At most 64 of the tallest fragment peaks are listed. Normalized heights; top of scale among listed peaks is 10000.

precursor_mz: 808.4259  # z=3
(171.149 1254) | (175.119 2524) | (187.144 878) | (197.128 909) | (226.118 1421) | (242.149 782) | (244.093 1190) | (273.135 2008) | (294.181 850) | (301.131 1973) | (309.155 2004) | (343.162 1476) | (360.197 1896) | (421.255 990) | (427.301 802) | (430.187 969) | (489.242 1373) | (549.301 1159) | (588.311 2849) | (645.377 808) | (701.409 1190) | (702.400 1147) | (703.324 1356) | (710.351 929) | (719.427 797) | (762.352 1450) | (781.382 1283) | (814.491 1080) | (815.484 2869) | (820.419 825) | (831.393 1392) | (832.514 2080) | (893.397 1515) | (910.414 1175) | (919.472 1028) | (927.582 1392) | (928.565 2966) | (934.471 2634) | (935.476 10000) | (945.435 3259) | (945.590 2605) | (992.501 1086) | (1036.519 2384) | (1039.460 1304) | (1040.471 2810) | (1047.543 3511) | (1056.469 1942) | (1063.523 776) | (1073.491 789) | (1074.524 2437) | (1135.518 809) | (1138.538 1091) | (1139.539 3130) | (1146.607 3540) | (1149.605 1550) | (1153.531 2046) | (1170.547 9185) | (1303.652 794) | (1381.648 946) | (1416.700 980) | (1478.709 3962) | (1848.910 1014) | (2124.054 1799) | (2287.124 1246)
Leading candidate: QLLGIHGLLPPNPQNQDVEGQR
How sure: 0.90
Mods: none | Theoretical neutral mass: 2422.2717 Da | Precursor error: -6.5 ppm | Share of listed intensity explained: 49% | Backbone bonds with an ion: 14 of 21 | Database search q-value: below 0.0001 | Source protein: Putative malic enzyme (A0A3Q0KMA4) | Protein positions: 41-62 | Neutral mass: 2422.256 Da
Identified fragments: 175.119 is y1, 226.118 is int(PQ), 242.149 is b2, 244.093 is int(QD), 309.155 is int(PPN), 343.162 is y6-H2O²⁺, 360.197 is y3, 421.255 is int(LGIH), 489.242 is y4, 588.311 is y5, 645.377 is b6-NH3, 701.409 is b7-H2O, 702.400 is b7-NH3, 703.324 is y6, 719.427 is b7, 814.491 is b8-H2O, 815.484 is b8-NH3, 831.393 is y7, 832.514 is b8, 927.582 is b9-H2O, 928.565 is b9-NH3, 945.435 is y8, 945.590 is b9, 1056.469 is y9-NH3, 1073.491 is y9, 1153.531 is y10-NH3, 1170.547 is y10, 1381.648 is y12, 1478.709 is y13

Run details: The sample derives from Schistosoma mansoni. Sample details: material: male head; time: adult, 45 days after mouse infection; sex: male. The peptides come from proteins digested with trypsin.